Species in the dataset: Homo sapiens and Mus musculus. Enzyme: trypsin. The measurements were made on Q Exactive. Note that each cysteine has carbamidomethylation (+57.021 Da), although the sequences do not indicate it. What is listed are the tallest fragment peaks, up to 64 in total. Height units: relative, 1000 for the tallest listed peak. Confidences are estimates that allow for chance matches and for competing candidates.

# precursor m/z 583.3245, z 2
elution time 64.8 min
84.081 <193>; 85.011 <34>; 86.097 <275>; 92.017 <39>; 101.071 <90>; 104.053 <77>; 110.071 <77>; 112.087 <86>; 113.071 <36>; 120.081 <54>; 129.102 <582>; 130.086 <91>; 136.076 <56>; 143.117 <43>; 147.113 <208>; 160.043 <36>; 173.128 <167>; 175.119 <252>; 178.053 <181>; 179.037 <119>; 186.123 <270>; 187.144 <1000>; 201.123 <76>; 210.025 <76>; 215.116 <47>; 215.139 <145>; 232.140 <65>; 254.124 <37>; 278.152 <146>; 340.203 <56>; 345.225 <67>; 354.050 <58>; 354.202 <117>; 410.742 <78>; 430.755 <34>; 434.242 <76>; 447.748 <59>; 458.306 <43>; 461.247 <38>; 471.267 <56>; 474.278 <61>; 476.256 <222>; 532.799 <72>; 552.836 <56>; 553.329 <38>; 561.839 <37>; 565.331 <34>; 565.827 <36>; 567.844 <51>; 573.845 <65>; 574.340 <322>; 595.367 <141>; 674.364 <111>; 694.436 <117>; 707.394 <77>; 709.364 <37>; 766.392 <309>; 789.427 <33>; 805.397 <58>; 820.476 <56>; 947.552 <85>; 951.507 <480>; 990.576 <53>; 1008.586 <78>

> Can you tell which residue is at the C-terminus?
Lysine, symbol K.

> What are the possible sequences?
TIGKGFQGVMK
Conf.: 99%
Runners-up: none

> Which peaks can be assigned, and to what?
147.113 y1 | 278.152 y2 | 434.242 y4 | 709.364 y6 | 766.392 y7 | 447.748 y8^2 | 951.507 y9 | 476.256 y9^2 | 532.799 y10^2 | 215.139 b2 | 789.427 b8 | 129.102 y1-H2O | 130.086 y1-NH3 | 187.144 a2 | 186.123 int(GK) | 461.247 int(KGFQ) | 84.081 K-NH3 immonium | 86.097 L/I immonium | 101.071 Q immonium | 104.053 M immonium | 120.081 F immonium
Further peaks fit a co-eluting peptide: SLNRVHLLGR, 2+, precursor 582.85. Ions: 175.119 y1 | 201.123 b2 | 232.140 y2 | 345.225 y3 | 458.306 y4 | 471.267 b4 | 595.367 y5 | 694.436 y6 | 707.394 b6 | 820.476 b7 | 990.576 b9